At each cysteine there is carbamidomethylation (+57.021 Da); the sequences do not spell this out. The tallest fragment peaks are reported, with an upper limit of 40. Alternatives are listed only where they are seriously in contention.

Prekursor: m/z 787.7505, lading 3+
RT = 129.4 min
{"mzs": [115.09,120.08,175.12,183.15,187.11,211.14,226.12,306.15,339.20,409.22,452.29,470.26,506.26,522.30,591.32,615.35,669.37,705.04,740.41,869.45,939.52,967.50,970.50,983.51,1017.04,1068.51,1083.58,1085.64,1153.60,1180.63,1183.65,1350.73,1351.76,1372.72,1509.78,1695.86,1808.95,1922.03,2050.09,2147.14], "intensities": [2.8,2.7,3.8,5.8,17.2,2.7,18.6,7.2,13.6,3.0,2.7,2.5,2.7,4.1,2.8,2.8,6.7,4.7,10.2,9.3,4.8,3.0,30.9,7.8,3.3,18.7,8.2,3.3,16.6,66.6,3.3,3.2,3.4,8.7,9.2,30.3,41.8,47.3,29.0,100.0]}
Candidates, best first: no reliable match

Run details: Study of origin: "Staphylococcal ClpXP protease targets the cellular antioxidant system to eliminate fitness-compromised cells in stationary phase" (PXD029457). The sample was taken from Staphylococcus aureus. Digested with trypsin. The instrument in this experiment was Orbitrap Fusion Lumos.